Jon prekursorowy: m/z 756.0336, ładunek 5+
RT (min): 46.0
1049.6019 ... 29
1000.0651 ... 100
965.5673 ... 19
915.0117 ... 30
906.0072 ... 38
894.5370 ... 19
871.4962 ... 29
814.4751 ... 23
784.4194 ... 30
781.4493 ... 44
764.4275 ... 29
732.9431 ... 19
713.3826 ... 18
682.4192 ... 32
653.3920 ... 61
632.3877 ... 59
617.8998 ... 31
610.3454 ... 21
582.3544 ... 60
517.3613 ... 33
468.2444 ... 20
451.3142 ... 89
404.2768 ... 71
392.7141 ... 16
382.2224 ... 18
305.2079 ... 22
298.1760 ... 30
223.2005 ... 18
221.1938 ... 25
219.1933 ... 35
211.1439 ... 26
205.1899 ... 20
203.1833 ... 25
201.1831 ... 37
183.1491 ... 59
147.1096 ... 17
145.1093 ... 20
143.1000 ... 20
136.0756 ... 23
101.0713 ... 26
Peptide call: [iTRAQ8plex]-VLN[Deamidated]GLK[iTRAQ8plex]ETYNSLGVPISSTVQAIQAMK[iTRAQ8plex] isolated at M+1
Confidence: fairly confident
Modified residues: an iTRAQ 8-plex tag on the N-terminus, deamidation on N3, an iTRAQ 8-plex tag on K6 and an iTRAQ 8-plex tag on K27; Elemental formula: C147[13C]21H284N41[15N]3O50S; Matched intensity: 75%; Source protein: Allophycocyanin beta subunit (apcB, B0JRU8); Protein positions: 108-134; Species: Microcystis aeruginosa; Observed mass: 3775.132 Da (M+1 peak); Order not shown by the fragments: G4-K6, L12-G13, P15-Q21
Explained peaks: {"y1": 451.3142, "y2": 582.3544, "y3": 653.3920, "y4": 781.4493, "y5": 894.5370, "y6": 965.5673, "b1": 404.2768, "b2": 517.3613, "b3": 632.3877, "b6^2": 617.8998, "b7^2": 682.4192, "b8^2": 732.9431, "b9^2": 814.4751, "b10^2": 871.4962, "b11^2": 915.0117, "b13^2": 1000.0651, "b14^2": 1049.6019, "y4-NH3": 764.4275, "b11-H2O^2": 906.0072, "internal PI-CO": 183.1491, "internal PI": 211.1439, "internal PIS": 298.1760, "imm Q": 101.0713, "imm Y": 136.0756, "tag ion": 305.2079}

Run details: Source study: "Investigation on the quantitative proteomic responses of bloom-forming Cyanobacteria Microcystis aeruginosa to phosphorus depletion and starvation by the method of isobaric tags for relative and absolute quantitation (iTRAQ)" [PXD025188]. This one is from Microcystis aeruginosa. Recorded for this sample: strain: FACHB-905; material: cells; medium: BG-11 with varied phosphorus; time: 7 days; mixed conditions: phosphorus 5.4 mg/L (2 replicates), 0.054 mg/L (3 replicates), 0 mg/L (3 replicates); fraction: SCX fraction 9. The digest was prepared with trypsin. Tandem mass spectra were obtained on Q Exactive HF by means of HCD fragmentation.